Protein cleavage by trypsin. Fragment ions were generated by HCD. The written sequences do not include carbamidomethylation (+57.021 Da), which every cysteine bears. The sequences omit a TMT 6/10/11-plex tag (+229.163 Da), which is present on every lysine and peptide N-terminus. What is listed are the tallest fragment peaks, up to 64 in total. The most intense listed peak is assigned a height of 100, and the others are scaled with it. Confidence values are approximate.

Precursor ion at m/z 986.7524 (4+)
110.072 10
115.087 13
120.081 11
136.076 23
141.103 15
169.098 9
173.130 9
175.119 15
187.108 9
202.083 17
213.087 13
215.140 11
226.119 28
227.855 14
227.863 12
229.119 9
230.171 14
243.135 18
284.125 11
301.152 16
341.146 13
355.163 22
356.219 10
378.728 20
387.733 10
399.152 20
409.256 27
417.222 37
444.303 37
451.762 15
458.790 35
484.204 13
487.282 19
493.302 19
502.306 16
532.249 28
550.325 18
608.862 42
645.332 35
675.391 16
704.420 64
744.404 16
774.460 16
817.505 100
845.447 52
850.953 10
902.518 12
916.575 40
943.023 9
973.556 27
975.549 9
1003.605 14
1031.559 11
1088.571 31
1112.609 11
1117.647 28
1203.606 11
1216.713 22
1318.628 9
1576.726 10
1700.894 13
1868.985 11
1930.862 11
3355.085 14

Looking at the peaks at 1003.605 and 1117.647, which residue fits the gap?
They sit 114.042 apart, and that matches asparagine (N) (residue mass 114.043).

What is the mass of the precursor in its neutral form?
3942.980 Da, where the mass equals 4 times (m/z − 1.00728).

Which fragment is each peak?
Imm-Y 136.08 | internal-VS-H2O 169.10 | y1 175.12 | internal-VS 187.11 | internal-SN 202.08 | internal-DP 213.09 | internal-IE-CO 215.14 | internal-PQ 226.12 | internal-LD 229.12 | tag ion 230.17 | internal-IE 243.14 | internal-VSN 301.15 | internal-DPQ 341.15 | internal-PQE 355.16 | internal-IEL 356.22 | y3 417.22 | b2 444.30 | internal-PQEE 484.20 | y4 532.25 | y5 645.33 | b4 704.42 | y6 744.40 | b5 817.51 | y7 845.45 | b6 916.58 | b7 1003.61 | y9 1031.56 | y10 1088.57 | b8 1117.65 | y11 1203.61 | b9 1216.71 | y12 1318.63 | y14 1576.73 | y17 1930.86

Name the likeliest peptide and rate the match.
#1 TLPYLVSNVIELLDVDPQEEEDDGSVTVLDNQR, 0.99

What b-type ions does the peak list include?
b2, b4, b5, b6, b7, b8 and b9.

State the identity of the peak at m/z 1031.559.
The identity of the m/z 1031.559 peak is y9: the last 9 residues (SVTVLDNQR), charge 1+.

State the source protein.
Tat-binding protein-1 (Rpt5, Q9XZC3), residues 78 to 110.

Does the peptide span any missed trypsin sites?
Zero missed sites.